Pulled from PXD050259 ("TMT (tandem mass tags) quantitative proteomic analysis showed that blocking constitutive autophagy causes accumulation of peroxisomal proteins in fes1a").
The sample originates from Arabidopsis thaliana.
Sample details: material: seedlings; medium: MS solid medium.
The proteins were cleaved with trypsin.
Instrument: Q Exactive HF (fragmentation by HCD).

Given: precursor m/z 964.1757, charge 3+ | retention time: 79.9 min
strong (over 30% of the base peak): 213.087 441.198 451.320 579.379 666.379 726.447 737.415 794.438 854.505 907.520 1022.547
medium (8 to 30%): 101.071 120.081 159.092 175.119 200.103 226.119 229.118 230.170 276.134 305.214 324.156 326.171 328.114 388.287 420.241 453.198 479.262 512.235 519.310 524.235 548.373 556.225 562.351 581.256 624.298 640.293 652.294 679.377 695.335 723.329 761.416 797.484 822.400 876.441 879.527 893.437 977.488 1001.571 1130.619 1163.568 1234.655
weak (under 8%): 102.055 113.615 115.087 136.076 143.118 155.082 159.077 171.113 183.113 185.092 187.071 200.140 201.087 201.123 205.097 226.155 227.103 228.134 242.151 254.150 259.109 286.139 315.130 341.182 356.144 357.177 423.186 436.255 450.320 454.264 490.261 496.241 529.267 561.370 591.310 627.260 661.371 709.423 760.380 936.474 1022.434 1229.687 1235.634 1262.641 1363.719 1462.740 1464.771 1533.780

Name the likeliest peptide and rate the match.
(tmtpro)-DVFAGIDPDLDAQVEFGAFQK(tmtpro)
Estimated confidence: firm
Other contenders: none in contention

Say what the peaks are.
{"1022.55": "b7", "451.32": "y1", "441.20": "int IDPD", "794.44": "b5", "907.52": "b6", "579.38": "y2", "737.42": "b4", "726.45": "y3", "666.38": "b3", "854.51": "y5", "213.09": "int DP", "519.31": "b2", "420.24": "b1", "120.08": "imm. F", "328.11": "int DPD", "679.38": "y9++", "1001.57": "y6", "305.21": "whole tag", "1130.62": "y7", "562.35": "y2-NH3", "229.12": "int ID", "797.48": "y4", "640.29": "int PDLDAQ", "326.17": "int IDP", "879.53": "a6", "200.10": "int AQ", "512.24": "int PDLDA", "101.07": "imm. Q", "276.13": "int FQ", "357.18": "int QVE", "185.09": "int DP-CO", "201.12": "int ID-CO", "315.13": "int DAQ", "187.07": "int DA", "171.11": "int GI", "228.13": "int QV", "286.14": "int GID", "1462.74": "b11", "1229.69": "y8", "143.12": "int GI-CO", "159.08": "int DA-CO", "205.10": "int FG", "200.14": "int QV-CO", "102.06": "imm. E", "561.37": "y2-H2O", "242.15": "int AGI", "1533.78": "b12", "709.42": "y3-NH3"}